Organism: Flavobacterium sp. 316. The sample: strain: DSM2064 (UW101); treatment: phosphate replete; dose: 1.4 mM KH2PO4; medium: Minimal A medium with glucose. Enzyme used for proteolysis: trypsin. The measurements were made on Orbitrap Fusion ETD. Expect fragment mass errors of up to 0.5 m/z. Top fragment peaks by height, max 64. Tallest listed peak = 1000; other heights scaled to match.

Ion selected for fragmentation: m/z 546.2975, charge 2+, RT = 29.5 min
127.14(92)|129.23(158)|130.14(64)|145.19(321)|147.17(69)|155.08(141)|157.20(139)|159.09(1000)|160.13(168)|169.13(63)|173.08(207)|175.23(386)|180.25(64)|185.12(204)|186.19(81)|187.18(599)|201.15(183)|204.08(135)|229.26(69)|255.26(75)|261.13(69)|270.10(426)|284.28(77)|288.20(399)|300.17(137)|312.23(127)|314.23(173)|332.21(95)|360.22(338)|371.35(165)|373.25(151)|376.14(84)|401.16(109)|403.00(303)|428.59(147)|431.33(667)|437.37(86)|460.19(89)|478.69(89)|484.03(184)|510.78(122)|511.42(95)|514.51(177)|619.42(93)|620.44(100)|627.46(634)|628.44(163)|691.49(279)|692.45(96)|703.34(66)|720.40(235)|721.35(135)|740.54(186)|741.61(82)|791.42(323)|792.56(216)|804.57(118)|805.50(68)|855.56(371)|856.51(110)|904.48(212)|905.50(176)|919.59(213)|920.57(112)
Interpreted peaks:
  175.23 y1+ +R
  360.22 y3+ +GK
  431.33 y4+ +A
  691.49 y6+ +M[+15.9949]L
  804.57 y7+ +L
  403.00 y7++
  919.59 y8+ +D
  173.08 b2+ +AT
  288.20 b3+ +D
  401.16 b4+ +L
  157.20 y1-H2O+
  155.08 b2-H2O+
  270.10 b3-H2O+
  145.19 a2+
  373.25 a4+
  692.45 y6+ isotope
  805.50 y7+ isotope
  920.57 y8+ isotope
Likeliest peptide: ATDLM[+15.9949]LAGKR
Estimated confidence: very high
Modifications: oxidation on M5
Molecular formula: C45H82N14O15S
Monoisotopic mass: 1090.5805 Da
Explained intensity: 36%
Bond coverage: 6 of 9
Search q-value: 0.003
Source protein: Adenosylhomocysteinase (ahcY, A0ABY0L747)
Location: 212-221
Precursor neutral mass: 1090.580 Da
Residues the ladder does not order: A1-T2, M5-L6, G8-K9